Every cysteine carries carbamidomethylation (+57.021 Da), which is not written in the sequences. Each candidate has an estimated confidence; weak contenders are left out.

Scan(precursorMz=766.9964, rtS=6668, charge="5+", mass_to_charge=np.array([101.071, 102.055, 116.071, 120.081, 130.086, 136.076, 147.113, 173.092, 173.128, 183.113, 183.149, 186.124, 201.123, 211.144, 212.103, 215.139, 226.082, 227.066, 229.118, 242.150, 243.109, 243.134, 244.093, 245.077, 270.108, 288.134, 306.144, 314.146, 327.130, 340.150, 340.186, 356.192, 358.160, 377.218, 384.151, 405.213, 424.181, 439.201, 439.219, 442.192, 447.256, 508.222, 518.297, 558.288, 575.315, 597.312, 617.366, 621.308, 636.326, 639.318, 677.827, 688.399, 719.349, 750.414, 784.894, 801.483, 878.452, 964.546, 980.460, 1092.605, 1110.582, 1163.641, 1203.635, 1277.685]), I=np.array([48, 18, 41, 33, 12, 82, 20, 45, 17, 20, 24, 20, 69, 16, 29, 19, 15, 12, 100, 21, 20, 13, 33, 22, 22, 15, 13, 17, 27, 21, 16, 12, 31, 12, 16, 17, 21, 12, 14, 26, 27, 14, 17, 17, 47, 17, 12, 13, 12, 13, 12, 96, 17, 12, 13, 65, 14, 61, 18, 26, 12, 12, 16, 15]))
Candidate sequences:
* IDEPLEGSEDRIITITGTQDQIQNAQYLLQNSVK with an M+1 precursor (0.90)
Mods: none
Chemical formula: C164H269N45O60
Monoisotopic mass: 3828.9381 Da
Cleavages seen: 13 of 33
Species: Homo sapiens
Fragment assignments:
- 147.113: y(1) +K
- 447.256: y(4) +NSV
- 575.315: y(5) +Q
- 688.399: y(6) +L
- 801.483: y(7) +L
- 964.546: y(8) +Y
- 1092.605: y(9) +Q
- 1163.641: y(10) +A
- 1277.685: y(11) +N
- 229.118: b(2) +ID
- 358.160: b(3) +E
- 677.827: b(12)^2+
- 784.894: b(14)^2+ +IT
- 130.086: y(1)-NH3
- 558.288: y(5)-NH3
- 340.150: b(3)-H2O
- 201.123: a(2)
- 183.149: PL-CO internal
- 211.144: PL internal
- 215.139: IT internal
- 227.066: DE-H2O internal
- 242.150: QI internal
- 243.109: QN internal
- 243.134: LE internal
- 244.093: QD internal
- 245.077: DE internal
- 314.146: QNA internal
- 340.186: EPL internal
- 356.192: IQN internal
- 405.213: QYL internal
- 518.297: QYLL internal
- 101.071: imm. Q
- 102.055: imm. E
- 136.076: imm. Y

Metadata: Species: Homo sapiens. The sample: material: T lymphocyte nuclei; extract: TiO2 phosphopeptide enrichment; silac mix: resting vs IL-2 stimulated 5 min. Peptides were produced with trypsin as the protease. For these spectra the fragmentation method was HCD.